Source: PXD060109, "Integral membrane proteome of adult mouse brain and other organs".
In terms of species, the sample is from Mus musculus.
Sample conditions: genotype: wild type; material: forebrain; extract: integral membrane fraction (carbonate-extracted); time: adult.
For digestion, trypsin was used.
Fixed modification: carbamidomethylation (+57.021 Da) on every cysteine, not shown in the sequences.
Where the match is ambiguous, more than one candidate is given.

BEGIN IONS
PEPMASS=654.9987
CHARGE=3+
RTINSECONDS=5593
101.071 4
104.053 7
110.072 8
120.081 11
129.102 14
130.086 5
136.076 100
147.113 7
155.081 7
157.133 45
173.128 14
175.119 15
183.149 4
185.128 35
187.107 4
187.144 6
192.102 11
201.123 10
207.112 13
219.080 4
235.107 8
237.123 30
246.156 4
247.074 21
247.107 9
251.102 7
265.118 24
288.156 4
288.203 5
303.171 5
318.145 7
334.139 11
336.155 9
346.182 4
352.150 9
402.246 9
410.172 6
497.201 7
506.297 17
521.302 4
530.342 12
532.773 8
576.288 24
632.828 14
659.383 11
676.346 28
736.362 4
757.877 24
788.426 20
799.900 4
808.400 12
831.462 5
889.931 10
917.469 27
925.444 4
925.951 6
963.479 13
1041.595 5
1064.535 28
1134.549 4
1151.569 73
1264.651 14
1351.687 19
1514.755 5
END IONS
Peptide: IAYTYSISFEEEKNIR (confidence 0.99)
Modified residues: none | Theoretical neutral mass: 1961.9735 Da | Backbone bonds with an ion: 15 of 15 | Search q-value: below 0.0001 | From protein: Transmembrane 9 superfamily member 2 (Tm9sf2, P58021) | Location: 266-281 | Precursor neutral mass: 1961.974 Da | Order not shown by the fragments: none
Marked peaks:
ion	m/z
y1	175.119
y2	288.203
y3	402.246
y4	530.342
y5	659.383
y6	788.426
y7	917.469
y8	1064.535
y8^2	532.773
y9	1151.569
y9^2	576.288
y10	1264.651
y10^2	632.828
y11	1351.687
y11^2	676.346
y12	1514.755
y12^2	757.877
y13^2	808.400
y14^2	889.931
y15^2	925.444
b2	185.128
y9-NH3	1134.549
a2	157.133
int(SI-CO)	173.128
int(SI)	201.123
int(AY-CO)	207.112
int(AY)	235.107
int(YT-CO)	237.123
int(YT-H2O)	247.107
int(YS)	251.102
int(YT)	265.118
int(SIS)	288.156
int(AYT-H2O)	318.145
int(TYS-H2O)	334.139
int(AYT)	336.155
int(TYS)	352.150
immonium F	120.081
immonium Y	136.076
y15^2 isotope	925.951